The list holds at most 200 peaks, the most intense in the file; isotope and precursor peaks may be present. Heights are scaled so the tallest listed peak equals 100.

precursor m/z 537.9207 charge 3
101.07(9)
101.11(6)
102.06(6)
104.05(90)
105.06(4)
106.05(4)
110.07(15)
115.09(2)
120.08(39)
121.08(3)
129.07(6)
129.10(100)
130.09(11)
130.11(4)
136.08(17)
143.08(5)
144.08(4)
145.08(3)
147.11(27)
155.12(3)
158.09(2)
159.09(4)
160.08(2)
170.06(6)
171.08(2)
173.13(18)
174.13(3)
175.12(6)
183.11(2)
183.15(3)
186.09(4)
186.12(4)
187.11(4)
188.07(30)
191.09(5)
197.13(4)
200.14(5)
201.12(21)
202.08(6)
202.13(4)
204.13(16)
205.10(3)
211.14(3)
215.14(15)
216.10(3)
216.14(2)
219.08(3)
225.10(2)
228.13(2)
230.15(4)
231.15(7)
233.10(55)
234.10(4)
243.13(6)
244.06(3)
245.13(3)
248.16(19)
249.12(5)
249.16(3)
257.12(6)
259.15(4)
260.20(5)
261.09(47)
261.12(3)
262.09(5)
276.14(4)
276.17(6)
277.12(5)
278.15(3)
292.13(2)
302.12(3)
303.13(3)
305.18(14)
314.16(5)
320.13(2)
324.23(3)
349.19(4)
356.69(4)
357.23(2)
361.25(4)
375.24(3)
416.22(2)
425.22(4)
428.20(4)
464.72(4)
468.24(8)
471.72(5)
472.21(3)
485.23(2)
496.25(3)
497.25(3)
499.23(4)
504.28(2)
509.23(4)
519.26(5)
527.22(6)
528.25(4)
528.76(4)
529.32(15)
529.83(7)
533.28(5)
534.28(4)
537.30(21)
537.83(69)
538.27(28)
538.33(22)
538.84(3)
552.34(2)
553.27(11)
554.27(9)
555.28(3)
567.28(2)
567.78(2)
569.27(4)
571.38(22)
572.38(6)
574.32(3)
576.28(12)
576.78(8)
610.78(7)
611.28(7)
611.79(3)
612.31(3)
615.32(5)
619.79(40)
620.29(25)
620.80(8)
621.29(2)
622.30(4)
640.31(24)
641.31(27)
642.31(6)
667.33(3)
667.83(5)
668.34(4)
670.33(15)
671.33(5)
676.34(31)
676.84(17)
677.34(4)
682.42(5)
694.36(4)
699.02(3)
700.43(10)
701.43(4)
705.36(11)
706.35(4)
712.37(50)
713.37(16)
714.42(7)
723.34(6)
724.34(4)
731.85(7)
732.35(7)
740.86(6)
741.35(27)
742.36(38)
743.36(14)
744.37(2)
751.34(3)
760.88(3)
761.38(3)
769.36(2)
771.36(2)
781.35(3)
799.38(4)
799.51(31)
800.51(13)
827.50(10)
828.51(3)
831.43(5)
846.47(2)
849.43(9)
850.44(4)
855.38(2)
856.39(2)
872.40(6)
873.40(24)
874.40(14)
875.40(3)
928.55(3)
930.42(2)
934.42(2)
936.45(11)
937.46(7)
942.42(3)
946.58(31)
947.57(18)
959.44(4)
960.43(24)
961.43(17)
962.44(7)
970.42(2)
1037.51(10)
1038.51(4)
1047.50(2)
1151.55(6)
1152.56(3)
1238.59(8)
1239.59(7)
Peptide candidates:
1) MEISNTSHPFYTGK (prob. 0.99)
Modifications: none; Calculated mass: 1610.7399 Da; Backbone bonds with an ion: 13 of 13; Species: Bacteroides intestinalis
Ion assignments: 101.11: immonium K; 102.06: immonium E; 104.05: immonium M; 105.06: immonium M 13C; 110.07: immonium H; 120.08: immonium F; 121.08: immonium F 13C; 129.10: y1-H2O; 130.09: y1-NH3; 130.11: y1-H2O 13C; 136.08: immonium Y; 147.11: y1; 173.13: internal-IS-CO; 174.13: internal-IS-CO 13C; 183.11: internal-IS-H2O; 186.12: y2-H2O; 187.11: y2-NH3; 201.12: internal-IS; 202.08: internal-SN; 202.13: internal-IS 13C; 204.13: y2; 215.14: internal-EI-CO; 216.10: internal-NT; 216.14: internal-EI-CO 13C; 225.10: internal-SH; 233.10: a2; 234.10: a2 13C; 243.13: internal-EI; 245.13: internal-PF; 261.09: b2; 262.09: b2 13C; 303.13: internal-SNT; 305.18: y3; 356.69: y6^2; 416.22: y7-H2O^2; 425.22: y7^2; 468.24: y4; 499.23: b9^2; 519.26: y9^2; 567.28: y10-H2O^2; 567.78: y10-H2O^2 13C; 576.28: y10^2; 576.78: y10^2 13C; 610.78: y11-H2O^2; 611.28: y11-H2O^2 13C; 615.32: y5; 619.79: y11^2; 620.29: y11^2 13C; 620.80: y11^2 13C2; 621.29: y11^2 13C3; 667.33: y12-H2O^2; 667.83: y12-NH3^2; 676.34: y12^2; 676.84: y12^2 13C; 677.34: y12^2 13C2; 694.36: y6-H2O; 712.37: y6; 713.37: y6 13C; 731.85: y13-H2O^2; 732.35: y13-NH3^2; 740.86: y13^2; 849.43: y7; 936.45: y8; 937.46: y8 13C; 1037.51: y9; 1038.51: y9 13C; 1151.55: y10; 1152.56: y10 13C; 1238.59: y11; 1239.59: y11 13C
Looks chimeric with: KFVEPLITK (2+, m/z 537.83): 248.16: y2; 276.17: b2; 361.25: y3; 375.24: b3; 504.28: b4; 571.38: y5; 700.43: y6; 714.42: b6; 827.50: b7; 928.55: b8

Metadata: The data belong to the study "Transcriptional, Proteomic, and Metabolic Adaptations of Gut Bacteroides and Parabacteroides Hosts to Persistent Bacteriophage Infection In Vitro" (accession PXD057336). The digesting enzyme was trypsin. Instrument: Orbitrap Exploris 480; fragmentation: HCD.